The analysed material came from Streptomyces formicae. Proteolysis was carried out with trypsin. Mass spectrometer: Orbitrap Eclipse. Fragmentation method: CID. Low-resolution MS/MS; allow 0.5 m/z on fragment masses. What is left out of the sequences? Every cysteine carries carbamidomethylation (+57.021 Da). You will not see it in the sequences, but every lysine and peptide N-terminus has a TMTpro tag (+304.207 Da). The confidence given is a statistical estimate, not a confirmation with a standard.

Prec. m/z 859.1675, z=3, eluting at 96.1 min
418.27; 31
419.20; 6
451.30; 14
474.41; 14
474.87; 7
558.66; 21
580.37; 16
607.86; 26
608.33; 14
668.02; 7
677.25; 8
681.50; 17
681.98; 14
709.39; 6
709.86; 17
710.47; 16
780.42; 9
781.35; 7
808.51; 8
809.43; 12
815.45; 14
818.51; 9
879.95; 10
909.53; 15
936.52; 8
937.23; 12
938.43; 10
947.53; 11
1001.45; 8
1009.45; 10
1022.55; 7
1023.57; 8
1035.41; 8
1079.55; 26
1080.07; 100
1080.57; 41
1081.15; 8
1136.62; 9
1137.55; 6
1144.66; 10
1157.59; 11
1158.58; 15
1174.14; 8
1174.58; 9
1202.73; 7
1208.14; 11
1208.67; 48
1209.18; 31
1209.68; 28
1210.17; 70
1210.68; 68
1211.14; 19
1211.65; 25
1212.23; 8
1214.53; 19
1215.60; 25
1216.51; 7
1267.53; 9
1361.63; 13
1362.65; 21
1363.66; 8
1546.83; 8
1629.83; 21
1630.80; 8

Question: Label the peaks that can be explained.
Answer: y6 = 818.51 | y9 +PLE = 1157.59 | y10 +G = 1214.53 | y11 +F = 1361.63 | b5^2+ = 558.66 | b8^2+ +VFG = 709.86 | b11^2+ +PLE = 879.95 | b12^2+ +L = 936.52 | b15^2+ +TWE = 1144.66 | y3 or b1 = 418.27 | b3^2+ or y7^2+ = 474.41 | y10^2+ or b6^2+ = 607.86 | y11^2+ or b7^2+ = 681.50 | b3 or y7 = 947.53 | y16^2+ or b14^2+ = 1079.55

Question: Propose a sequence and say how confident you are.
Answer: LPKPAVFGPLELTWENR
Confidence: 99%

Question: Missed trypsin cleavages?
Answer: No missed cleavages.

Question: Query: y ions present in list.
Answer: y6, y9, y10 and y11.

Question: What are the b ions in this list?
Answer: b5, b8, b11, b12 and b15.